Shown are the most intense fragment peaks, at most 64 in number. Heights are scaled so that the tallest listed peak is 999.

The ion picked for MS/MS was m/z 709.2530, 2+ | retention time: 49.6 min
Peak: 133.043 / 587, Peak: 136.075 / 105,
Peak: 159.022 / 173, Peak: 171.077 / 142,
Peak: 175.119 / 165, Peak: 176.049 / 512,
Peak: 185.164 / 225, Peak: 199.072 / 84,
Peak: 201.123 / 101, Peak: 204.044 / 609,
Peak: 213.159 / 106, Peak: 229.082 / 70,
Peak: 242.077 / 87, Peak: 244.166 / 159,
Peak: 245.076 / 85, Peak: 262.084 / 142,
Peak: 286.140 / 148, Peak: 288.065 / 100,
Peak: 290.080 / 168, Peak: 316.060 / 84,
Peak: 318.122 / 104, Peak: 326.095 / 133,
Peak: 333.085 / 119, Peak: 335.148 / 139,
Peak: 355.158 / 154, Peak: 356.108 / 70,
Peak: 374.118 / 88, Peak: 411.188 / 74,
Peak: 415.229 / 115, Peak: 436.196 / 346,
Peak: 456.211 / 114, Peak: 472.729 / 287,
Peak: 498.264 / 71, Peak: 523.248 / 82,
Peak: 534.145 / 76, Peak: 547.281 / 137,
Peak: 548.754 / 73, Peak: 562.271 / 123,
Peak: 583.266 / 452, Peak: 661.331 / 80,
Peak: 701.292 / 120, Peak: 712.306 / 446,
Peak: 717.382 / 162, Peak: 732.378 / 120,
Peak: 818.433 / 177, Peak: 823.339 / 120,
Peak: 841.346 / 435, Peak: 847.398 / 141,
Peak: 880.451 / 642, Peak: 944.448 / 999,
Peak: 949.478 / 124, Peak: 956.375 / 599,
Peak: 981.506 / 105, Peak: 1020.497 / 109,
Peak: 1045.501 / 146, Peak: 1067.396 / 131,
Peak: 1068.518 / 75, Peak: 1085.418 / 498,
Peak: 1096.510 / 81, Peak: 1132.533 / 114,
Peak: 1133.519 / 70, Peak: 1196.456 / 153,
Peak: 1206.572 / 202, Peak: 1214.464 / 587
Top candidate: (+43.01)-C(+57.02)EEDEEFTC(+57.02)R
P(correct): 90%
Lower-ranked matches: none in contention
Formula: C54H80N16O25S2; Bonds covered: 9 of 9; Precursor neutral mass: 1416.491 Da; Residues the ladder does not order: none
Interpreted peaks:
133.043: imm. C(cam)
175.119: y1
176.049: a1
204.044: b1
245.076: internal-ED
262.084: internal-TC(+57.02)
318.122: y2-NH3
333.085: b2
335.148: y2
356.108: internal-EED-H2O
374.118: internal-EED
436.196: y3
583.266: y4
712.306: y5
823.339: y6-H2O
841.346: y6
956.375: y7
1085.418: y8
1196.456: y9-H2O
1214.464: y9

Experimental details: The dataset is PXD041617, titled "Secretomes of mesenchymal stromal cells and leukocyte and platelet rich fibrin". The analysed material came from Homo sapiens. Conditioned media (48 h supplement-free culture or L-PRF), 3 kDa ultrafiltration, BCA assay, 10 µg protein trypsin digested; 0.5 µg peptides on Ultimate 3000 nano-LC with Orbitrap Exploris 480, label-free quantitation. Sample details: material: L-PRF conditioned medium; extract: conditioned medium, 3 kDa ultrafiltration. Protein digestion was performed with trypsin. Fragment ions were generated by HCD.